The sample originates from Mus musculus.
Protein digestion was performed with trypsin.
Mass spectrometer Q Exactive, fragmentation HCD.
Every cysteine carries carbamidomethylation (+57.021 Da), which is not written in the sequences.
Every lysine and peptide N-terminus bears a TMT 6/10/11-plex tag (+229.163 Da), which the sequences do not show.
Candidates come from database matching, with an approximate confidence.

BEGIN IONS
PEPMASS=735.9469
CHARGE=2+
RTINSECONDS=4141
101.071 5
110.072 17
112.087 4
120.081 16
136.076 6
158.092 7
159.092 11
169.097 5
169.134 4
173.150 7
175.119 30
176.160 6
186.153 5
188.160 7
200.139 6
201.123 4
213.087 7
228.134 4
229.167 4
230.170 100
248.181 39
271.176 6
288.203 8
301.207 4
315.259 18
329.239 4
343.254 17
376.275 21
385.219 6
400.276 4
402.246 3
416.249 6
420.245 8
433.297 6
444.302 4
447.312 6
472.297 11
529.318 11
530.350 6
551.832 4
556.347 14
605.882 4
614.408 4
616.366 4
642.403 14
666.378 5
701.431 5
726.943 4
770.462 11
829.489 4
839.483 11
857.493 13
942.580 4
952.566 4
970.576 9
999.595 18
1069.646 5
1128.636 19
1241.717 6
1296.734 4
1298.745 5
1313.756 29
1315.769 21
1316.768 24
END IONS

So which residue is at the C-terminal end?
It is arginine (R).

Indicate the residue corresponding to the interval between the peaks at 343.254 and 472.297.
The two peaks differ by 129.043; this matches glutamate (E), residue mass 129.043.

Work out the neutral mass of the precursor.
By the relation M = (m/z − 1.00728) × 2, M is 1469.879 Da.

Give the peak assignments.
m/z 101.071: Imm-Q
m/z 112.087: Imm-R-NH3
m/z 158.092: y_1-NH3
m/z 175.119: y_1
m/z 230.170: whole tag
m/z 271.176: y_2-NH3
m/z 288.203: y_2
m/z 315.259: a_1
m/z 343.254: b_1
m/z 385.219: y_3-NH3
m/z 402.246: y_3
m/z 444.302: a_2
m/z 472.297: b_2
m/z 529.318: b_3
m/z 614.408: a_4
m/z 642.403: b_4
m/z 701.431: y_6
m/z 726.943: precursor-H2O^2+
m/z 770.462: b_5
m/z 829.489: y_7
m/z 839.483: b_6-H2O
m/z 857.493: b_6
m/z 942.580: y_8
m/z 952.566: b_7-H2O
m/z 970.576: b_7
m/z 999.595: y_9
m/z 1069.646: b_8
m/z 1128.636: y_10

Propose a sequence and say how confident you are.
IEGLQSLVNLR (confident)